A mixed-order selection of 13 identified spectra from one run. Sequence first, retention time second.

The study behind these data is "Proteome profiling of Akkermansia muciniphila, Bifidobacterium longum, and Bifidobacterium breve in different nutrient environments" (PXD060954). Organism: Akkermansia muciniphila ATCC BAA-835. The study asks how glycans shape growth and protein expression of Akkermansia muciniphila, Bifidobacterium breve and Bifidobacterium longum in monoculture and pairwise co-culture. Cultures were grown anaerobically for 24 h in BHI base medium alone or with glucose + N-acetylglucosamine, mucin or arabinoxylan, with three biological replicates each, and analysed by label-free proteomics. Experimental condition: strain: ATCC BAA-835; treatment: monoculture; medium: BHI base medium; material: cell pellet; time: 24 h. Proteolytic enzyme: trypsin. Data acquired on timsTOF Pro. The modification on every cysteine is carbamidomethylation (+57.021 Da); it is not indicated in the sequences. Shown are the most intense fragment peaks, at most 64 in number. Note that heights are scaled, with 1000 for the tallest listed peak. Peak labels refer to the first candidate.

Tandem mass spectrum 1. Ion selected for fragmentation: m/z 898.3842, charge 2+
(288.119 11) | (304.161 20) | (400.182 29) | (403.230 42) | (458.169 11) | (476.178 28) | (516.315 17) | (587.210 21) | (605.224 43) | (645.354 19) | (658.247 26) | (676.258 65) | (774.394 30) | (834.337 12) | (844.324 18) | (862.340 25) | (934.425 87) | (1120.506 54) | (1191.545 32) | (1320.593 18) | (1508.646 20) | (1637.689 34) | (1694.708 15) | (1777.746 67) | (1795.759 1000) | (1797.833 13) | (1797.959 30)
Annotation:
y2 +ER	304.161
y3 +V	403.230
y4 +I	516.315
y5 +E	645.354
y6 +E	774.394
y7 +C	934.425
y8 +W	1120.506
y9 +A	1191.545
y10 +E	1320.593
y12 +GM	1508.646
y13 +E	1637.689
y14 +G	1694.708
b3 +TGE	288.119
b5 +GM	476.178
b6 +E	605.224
b7 +A	676.258
b8 +W	862.340
b5-H2O	458.169
b6-H2O	587.210
b7-H2O	658.247
b8-H2O	844.324
p	1795.759
Candidate peptides: {"TGEGMEAWCEEIVER": "99%"}
Retention time: 18.7 min

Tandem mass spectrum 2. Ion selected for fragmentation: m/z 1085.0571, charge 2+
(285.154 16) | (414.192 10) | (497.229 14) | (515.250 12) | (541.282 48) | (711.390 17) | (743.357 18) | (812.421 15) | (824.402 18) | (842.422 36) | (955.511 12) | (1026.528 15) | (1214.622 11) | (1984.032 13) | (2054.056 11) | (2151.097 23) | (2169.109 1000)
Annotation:
y5	541.282
y7 +GI	711.390
y10 +DVT	1026.528
y12 +TS	1214.622
y19	1984.032
b3 +NAV	285.154
b4 +E	414.192
b5 +T	515.250
b7 +LD	743.357
b8 +V	842.422
b9 +I	955.511
b5-H2O	497.229
b8-H2O	824.402
p	2169.109
Candidate peptides: {"NAVETLDVITSDVTGIHATGR": "99%"}
Retention time: 22.4 min

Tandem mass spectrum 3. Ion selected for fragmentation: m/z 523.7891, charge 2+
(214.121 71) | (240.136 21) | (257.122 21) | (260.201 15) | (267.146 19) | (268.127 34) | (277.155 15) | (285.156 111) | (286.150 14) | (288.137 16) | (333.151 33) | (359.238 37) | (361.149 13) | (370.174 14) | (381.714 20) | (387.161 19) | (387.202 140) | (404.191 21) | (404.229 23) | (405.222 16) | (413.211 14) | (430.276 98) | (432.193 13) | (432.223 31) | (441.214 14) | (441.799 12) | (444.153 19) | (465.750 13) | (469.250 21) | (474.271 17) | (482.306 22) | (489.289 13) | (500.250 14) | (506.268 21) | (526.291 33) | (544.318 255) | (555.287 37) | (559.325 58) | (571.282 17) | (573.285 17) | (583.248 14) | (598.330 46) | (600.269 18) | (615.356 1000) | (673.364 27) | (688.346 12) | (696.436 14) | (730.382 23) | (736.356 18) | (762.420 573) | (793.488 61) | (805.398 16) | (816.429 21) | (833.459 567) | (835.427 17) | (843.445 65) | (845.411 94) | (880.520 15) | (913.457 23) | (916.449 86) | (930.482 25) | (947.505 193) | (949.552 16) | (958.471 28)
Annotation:
y3 +LAR	359.238
y4 +A	430.276
y5 +N	544.318
y6 +A	615.356
y7 +F	762.420
y7^2+	381.714
y8 +A	833.459
y9 +N	947.505
b2 +VN	214.121
b3 +A	285.156
b4 +F	432.223
b7 +ANA	688.346
y6-NH3	598.330
y8-NH3	816.429
y9-NH3	930.482
b3-H2O	267.146
b3-NH3	268.127
b6-NH3	600.269
a4	404.229
ANA internal	257.122
NAFA internal	404.191
Candidate peptides: {"VNAFANALAR": "99%"}
Retention time: 15.5 min

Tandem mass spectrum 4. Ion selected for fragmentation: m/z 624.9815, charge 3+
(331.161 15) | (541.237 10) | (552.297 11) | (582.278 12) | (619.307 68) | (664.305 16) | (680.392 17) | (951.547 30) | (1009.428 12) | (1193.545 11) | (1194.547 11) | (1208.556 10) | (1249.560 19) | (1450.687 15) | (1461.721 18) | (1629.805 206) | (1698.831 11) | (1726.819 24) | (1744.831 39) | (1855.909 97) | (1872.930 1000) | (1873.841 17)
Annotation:
y4	552.297
y5 +K	680.392
y8 +SAL	951.547
y12	1461.721
y14 +PA	1629.805
y15 +D	1744.831
y15^3+	582.278
b6	664.305
b9 +EES	1009.428
b11 +AL	1193.545
b13 +KE	1450.687
b15 +IY	1726.819
a15	1698.831
p-NH3^3+	619.307
p	1872.930
b11 isotope	1194.547
Candidate peptides: {"KDPAHDEESALKEIYK": "99%"}
Retention time: 12.5 min

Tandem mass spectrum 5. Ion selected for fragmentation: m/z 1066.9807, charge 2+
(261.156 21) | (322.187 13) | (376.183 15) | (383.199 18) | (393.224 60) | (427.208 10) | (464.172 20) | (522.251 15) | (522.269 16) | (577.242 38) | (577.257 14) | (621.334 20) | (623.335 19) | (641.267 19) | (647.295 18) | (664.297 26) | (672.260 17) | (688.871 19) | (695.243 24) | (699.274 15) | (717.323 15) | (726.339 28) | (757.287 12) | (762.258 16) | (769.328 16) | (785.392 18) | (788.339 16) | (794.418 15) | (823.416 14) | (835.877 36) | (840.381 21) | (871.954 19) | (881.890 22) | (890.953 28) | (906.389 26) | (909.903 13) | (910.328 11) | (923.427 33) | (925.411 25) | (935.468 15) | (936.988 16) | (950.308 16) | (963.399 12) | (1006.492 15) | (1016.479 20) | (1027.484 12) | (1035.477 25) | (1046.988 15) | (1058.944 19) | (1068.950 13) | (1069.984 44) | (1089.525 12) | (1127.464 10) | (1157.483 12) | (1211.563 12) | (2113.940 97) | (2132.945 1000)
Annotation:
y2 +FR	322.187
y3 +A	393.224
y4 +E	522.269
y5 +V	621.334
y8 +DAQ	935.468
y9 +A	1006.492
y16^2+	835.877
b2 +IF	261.156
b3 +D	376.183
b5 +SN	577.257
b6 +S	664.297
b9 +SAT	923.427
b11 +GM(ox)	1127.464
y10-CH4SO	1089.525
y12-H2O^2+	647.295
y14-H2O^2+	726.339
b9-NH3	906.389
b10-NH3	963.399
p	2132.945
Candidate peptides: {"IFDSNSSATGM(ox)ADAQVEAFR": "99%"}
Retention time: 16.0 min

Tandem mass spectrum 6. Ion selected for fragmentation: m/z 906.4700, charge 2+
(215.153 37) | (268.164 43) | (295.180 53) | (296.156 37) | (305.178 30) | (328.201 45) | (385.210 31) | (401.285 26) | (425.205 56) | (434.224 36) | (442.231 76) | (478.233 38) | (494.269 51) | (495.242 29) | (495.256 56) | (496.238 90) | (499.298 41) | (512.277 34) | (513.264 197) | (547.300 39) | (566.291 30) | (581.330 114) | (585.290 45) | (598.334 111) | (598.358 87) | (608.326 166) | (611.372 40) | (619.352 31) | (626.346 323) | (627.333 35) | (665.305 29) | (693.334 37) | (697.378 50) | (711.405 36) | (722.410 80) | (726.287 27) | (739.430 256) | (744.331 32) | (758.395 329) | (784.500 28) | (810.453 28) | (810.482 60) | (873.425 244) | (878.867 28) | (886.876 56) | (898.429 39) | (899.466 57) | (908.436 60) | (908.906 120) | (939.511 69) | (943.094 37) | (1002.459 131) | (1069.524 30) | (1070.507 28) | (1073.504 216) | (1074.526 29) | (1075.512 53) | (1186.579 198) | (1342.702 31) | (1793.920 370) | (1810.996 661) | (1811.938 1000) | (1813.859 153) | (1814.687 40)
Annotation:
y3 +SAK	305.178
y4 +E	434.224
y5 +L	547.300
y7 +PN	758.395
y8 +D	873.425
y9 +E	1002.459
y10 +A	1073.504
y11 +L	1186.579
b4	442.231
b5 +A	513.264
b6 +I	626.346
b7 +L	739.430
b8 +A	810.482
b9 +E	939.511
y11-NH3^2+	585.290
b3-H2O	295.180
b3-NH3	296.156
b4-NH3	425.205
b5-H2O	495.256
b5-NH3	496.238
b6-H2O	608.326
b7-NH3	722.410
p	1811.938
Candidate peptides: {"QLAEAILAEDPNLESAK": "99%"}
Retention time: 19.0 min

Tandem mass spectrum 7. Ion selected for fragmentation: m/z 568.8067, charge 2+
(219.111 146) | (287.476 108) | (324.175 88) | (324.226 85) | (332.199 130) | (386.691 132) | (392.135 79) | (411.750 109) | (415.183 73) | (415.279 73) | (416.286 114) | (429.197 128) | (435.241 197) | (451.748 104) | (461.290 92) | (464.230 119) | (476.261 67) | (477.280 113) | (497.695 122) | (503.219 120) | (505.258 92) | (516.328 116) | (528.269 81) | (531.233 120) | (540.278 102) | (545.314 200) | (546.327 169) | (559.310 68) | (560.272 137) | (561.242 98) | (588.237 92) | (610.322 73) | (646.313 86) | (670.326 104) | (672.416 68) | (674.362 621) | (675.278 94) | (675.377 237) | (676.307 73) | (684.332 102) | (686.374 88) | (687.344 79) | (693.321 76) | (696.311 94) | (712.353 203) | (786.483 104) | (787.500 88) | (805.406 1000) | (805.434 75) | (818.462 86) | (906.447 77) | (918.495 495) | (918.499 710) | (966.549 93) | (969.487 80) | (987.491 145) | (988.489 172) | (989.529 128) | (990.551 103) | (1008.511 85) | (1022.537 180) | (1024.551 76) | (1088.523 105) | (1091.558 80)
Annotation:
y4	416.286
y6 +EE	674.362
y7 +M	805.406
y8 +L	918.495
y9 +A	989.529
b2 +FA	219.111
b3 +L	332.199
EELG internal	429.197
Candidate peptides: {"FALMEELGVK": "90%"}
Retention time: 21.5 min

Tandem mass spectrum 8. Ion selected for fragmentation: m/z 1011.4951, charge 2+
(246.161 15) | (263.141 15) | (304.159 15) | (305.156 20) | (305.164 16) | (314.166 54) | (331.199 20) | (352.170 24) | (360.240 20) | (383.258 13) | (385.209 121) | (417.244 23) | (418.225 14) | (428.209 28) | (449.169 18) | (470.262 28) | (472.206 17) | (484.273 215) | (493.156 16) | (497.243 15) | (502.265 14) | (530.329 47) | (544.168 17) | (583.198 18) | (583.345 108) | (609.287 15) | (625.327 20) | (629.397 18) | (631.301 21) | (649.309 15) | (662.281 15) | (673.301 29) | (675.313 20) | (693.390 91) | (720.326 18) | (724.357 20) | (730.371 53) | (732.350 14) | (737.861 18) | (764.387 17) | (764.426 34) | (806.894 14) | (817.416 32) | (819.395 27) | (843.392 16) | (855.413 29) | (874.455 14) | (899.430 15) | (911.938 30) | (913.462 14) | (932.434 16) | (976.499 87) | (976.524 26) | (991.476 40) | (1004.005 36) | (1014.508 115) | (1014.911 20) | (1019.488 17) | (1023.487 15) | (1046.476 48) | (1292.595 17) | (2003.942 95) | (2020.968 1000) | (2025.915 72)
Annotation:
y2 +ER	304.159
y3 +L	417.244
y4 +I	530.329
y5 +Y	693.390
y6 +A	764.426
y8 +PD	976.499
y11 +SDN	1292.595
y12^2+ +M(ox)	720.326
y14^2+ +VV	819.395
b3 +AEI	314.166
b4 +A	385.209
b5 +V	484.273
b6 +V	583.345
b7 +M(ox)	730.371
b8 +S	817.416
b9 +D	932.434
b10 +N	1046.476
VM(ox)SD internal	449.169
Candidate peptides: {"AEIAVVM(ox)SDNPDAYILER": "99%"}
Retention time: 19.2 min

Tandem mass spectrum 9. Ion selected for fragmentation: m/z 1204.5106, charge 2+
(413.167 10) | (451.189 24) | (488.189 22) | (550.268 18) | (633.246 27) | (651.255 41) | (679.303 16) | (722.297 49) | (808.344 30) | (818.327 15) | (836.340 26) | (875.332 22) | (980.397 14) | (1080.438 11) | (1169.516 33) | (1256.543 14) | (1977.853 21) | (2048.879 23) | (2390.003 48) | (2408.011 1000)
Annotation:
y4	451.189
y5 +V	550.268
y6 +E	679.303
y7 +E	808.344
y10 +PTY	1169.516
y11 +S	1256.543
y19	1977.853
y20 +A	2048.879
b5	488.189
b6 +Y	651.255
b7 +A	722.297
b8 +N	836.340
b10 +GS	980.397
b4-H2O	413.167
b6-H2O	633.246
b8-H2O	818.327
p	2408.011
Candidate peptides: {"ETEAGYANGSTASPTYEEVCSGK": "99%"}
Retention time: 11.8 min

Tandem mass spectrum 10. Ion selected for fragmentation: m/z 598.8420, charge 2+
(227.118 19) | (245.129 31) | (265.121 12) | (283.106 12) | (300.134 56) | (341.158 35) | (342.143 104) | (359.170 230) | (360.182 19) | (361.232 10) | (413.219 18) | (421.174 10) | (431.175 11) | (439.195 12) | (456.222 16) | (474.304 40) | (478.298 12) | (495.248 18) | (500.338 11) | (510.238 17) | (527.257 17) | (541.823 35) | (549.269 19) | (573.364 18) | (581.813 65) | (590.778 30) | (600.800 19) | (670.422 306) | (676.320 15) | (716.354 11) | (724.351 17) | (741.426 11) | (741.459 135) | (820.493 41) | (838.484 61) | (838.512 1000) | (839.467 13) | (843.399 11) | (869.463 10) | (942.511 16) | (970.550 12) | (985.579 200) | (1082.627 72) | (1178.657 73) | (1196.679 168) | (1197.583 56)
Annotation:
y4	474.304
y5 +V	573.364
y6 +P	670.422
y7 +A	741.459
y8 +P	838.512
y9 +F	985.579
y10 +P	1082.627
y10^2+	541.823
b3 +NPF	359.170
b4 +P	456.222
b5 +A	527.257
y8-H2O	820.493
b3-H2O	341.158
b3-NH3	342.143
b4-NH3	439.195
p	1196.679
PF internal	245.129
PFPA internal	413.219
PAPVL internal	478.298
Candidate peptides: {"NPFPAPVLSVR": "99%"}
Retention time: 19.8 min

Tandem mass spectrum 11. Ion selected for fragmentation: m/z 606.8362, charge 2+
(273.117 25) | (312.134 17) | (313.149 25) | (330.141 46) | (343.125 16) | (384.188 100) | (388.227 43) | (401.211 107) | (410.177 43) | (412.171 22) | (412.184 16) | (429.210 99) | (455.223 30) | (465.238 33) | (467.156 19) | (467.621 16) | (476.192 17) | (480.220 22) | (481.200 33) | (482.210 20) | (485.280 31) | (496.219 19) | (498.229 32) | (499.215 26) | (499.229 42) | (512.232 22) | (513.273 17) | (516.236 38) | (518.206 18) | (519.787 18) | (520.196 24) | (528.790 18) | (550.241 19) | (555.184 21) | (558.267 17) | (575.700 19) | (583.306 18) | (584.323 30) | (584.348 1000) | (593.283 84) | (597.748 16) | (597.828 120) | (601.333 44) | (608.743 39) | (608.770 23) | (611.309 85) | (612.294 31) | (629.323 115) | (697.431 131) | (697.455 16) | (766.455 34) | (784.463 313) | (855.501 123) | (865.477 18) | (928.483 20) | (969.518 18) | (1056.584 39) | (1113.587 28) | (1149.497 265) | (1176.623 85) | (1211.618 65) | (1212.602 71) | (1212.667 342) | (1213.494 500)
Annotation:
y3 +NVR	388.227
y5 +PV	584.348
y6 +I	697.431
y7 +S	784.463
y8 +A	855.501
y9^2+ +N	485.280
y10 +S	1056.584
y10^2+	528.790
y11 +G	1113.587
b5	429.210
b6 +S	516.236
b7 +I	629.323
y7-H2O	766.455
y10-H2O^2+	519.787
b5-NH3	412.184
b6-H2O	498.229
b6-NH3	499.215
b7-H2O	611.309
b7-NH3	612.294
a5	401.211
p-H2O^2+	597.828
p	1212.667
SNA internal	273.117
GSNA internal	330.141
Candidate peptides: {"VGSNASIPVNVR": "99%"}
Retention time: 13.3 min

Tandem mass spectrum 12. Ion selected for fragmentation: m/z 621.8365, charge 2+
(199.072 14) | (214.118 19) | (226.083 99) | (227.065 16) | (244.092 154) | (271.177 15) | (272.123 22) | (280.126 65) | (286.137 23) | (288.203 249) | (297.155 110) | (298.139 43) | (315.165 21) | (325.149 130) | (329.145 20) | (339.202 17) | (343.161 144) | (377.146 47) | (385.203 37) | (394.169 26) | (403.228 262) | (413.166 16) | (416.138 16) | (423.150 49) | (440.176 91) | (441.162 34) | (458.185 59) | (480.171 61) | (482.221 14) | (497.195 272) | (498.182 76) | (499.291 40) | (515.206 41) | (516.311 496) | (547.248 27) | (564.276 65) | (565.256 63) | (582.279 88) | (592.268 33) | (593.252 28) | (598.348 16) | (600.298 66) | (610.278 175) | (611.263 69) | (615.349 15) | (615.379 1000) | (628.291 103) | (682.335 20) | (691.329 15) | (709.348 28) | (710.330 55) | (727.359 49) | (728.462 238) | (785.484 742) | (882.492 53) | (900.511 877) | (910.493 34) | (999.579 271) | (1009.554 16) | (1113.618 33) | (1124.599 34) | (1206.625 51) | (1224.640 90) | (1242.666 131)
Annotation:
y2 +LR	288.203
y3 +D	403.228
y4 +I	516.311
y5 +V	615.379
y6 +L	728.462
y7 +G	785.484
y8 +D	900.511
y9 +V	999.579
y10 +N	1113.618
b2 +EN	244.092
b3 +V	343.161
b4 +D	458.185
b5 +G	515.206
b6 +L	628.291
b7 +V	727.359
y2-NH3	271.177
y5-NH3	598.348
y8-H2O	882.492
b2-H2O	226.083
b2-NH3	227.065
b3-H2O	325.149
b4-H2O	440.176
b4-NH3	441.162
b5-H2O	497.195
b5-NH3	498.182
b6-H2O	610.278
b6-NH3	611.263
b7-H2O	709.348
b7-NH3	710.330
a3	315.165
a6	600.298
p	1242.666
NV internal	214.118
VDG internal	272.123
DGL internal	286.137
NVD internal	329.145
Candidate peptides: {"ENVDGLVIDLR": "99%"}
Retention time: 20.1 min

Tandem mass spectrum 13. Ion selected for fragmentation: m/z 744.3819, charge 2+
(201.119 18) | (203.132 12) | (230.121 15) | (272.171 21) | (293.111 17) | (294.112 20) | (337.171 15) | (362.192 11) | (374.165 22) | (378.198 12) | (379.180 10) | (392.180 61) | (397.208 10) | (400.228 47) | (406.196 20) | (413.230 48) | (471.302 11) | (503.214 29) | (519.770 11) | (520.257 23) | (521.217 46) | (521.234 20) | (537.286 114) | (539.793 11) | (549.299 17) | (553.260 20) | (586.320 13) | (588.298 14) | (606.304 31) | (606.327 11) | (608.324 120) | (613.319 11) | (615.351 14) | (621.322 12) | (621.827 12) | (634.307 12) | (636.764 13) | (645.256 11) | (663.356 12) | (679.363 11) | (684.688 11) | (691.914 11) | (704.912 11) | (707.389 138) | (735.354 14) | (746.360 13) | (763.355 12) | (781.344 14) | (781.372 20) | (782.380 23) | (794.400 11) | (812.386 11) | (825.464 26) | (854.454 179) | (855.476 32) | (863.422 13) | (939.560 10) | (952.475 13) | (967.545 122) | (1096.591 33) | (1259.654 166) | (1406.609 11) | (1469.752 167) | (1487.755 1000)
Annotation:
y2 +PR	272.171
y4 +GA	400.228
y5 +H	537.286
y6 +A	608.324
y7 +V	707.389
y8 +F	854.454
y9 +I	967.545
y10 +E	1096.591
y11 +Y	1259.654
b3 +EVY	392.180
b4 +E	521.217
b5 +I	634.307
b6 +F	781.372
y5-NH3	520.257
y10-H2O^2+	539.793
y11-H2O^2+	621.322
b3-H2O	374.165
b4-H2O	503.214
b6-H2O	763.355
p	1487.755
YEI internal	406.196
YEIF internal	553.260
y11-H2O^2+ isotope	621.827
Candidate peptides: {"EVYEIFVAHGAPR": "99%"}
Retention time: 16.8 min